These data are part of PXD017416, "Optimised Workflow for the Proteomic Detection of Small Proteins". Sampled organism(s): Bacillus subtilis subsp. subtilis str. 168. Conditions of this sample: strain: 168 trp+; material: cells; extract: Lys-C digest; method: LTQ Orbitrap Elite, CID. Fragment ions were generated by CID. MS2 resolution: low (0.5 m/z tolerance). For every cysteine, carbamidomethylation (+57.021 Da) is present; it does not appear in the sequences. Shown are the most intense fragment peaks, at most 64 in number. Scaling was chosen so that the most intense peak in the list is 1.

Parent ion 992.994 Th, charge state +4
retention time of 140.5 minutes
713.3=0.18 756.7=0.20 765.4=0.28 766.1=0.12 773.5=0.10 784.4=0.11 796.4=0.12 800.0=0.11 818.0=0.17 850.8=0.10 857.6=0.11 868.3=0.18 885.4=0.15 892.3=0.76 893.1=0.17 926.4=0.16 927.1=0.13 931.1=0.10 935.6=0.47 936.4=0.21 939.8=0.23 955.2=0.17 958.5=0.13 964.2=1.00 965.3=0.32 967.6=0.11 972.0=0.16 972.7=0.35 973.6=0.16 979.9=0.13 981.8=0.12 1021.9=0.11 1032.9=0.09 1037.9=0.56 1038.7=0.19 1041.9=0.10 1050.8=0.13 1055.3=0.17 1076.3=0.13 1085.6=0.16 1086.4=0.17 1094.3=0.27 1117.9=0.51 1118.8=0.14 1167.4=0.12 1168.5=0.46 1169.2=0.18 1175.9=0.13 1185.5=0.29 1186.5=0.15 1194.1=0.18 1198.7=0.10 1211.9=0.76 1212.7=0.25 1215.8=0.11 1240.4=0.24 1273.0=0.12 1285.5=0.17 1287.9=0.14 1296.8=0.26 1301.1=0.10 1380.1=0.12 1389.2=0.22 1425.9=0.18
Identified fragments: y13 1425.9, y16++ 892.3, y17++ 935.6, y18++ 964.2, y19++ 1037.9, y20++ 1117.9, y21++ 1168.5, y22++ 1211.9, b8 784.4, b9 885.4, b10 972.7, b16++ 818.0, b19++ 1021.9, b20++ 1050.8, b21++ 1094.3, b10 M+1 973.6
Proposed peptide: LAGTERGVTSPETTFSTCFGSPFLPLPAHVYAEMLGK
Conf.: 90%
Share of listed intensity explained: 45% | Bonds covered: 11 of 36 | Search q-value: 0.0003 | Order taken from the database: L1-V8, P11-F15, P22-L24, P25-K37